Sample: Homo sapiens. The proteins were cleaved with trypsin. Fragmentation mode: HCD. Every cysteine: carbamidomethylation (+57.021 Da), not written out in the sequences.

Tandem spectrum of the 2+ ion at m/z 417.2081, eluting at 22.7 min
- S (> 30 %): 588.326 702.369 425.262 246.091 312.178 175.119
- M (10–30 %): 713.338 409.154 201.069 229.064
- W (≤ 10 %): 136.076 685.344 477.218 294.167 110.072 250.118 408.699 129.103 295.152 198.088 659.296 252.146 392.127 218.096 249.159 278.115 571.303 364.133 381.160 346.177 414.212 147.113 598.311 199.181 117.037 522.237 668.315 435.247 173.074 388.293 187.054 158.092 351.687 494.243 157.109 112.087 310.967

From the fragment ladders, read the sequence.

The neutral mass is 832.402 Da for the 2+ precursor at m/z 417.2081.

In the y series, reading runs from the C-terminus and begins at water plus a proton (19.018):
y1 175.119: +156.101 = R
y2 312.178: +137.059 = H
y3 425.262: +113.084 = L/I
y4 588.326: +163.064 = Y
y5 702.369: +114.043 = N
Step from the final y ion to the whole peptide (MH+): 131.04 = M

Reading from the N-terminal end, the b series starts at a proton (1.007):
b2 246.091: +245.084 = a gap consistent with M + N
b3 409.154: +163.063 = Y
b4 522.237: +113.083 = L/I
b5 659.296: +137.059 = H
(MH+ - H2O) less the final b ion: 156.10 = R

Assigned peptide MNYIHR, theoretical mass 832.401 Da. The steps do not tell L from I, so the letters chosen there are not shown by the ladders.

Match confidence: confident, 98%
Marked peaks: 110.072: Imm-H; 112.087: Imm-R-NH3; 136.076: Imm-Y; 157.109: y1-H2O; 158.092: y1-NH3; 175.119: y1; 218.096: a2; 229.064: b2-NH3; 246.091: b2; 250.118: NY-CO internal; 278.115: NY internal; 294.167: y2-H2O; 295.152: y2-NH3; 312.178: y2; 351.687: y5²⁺; 381.160: a3; 392.127: b3-NH3; 408.699: parent-NH3²⁺; 409.154: b3; 414.212: YIH internal; 425.262: y3; 494.243: a4; 522.237: b4; 571.303: y4-NH3; 588.326: y4; 659.296: b5; 685.344: y5-NH3; 702.369: y5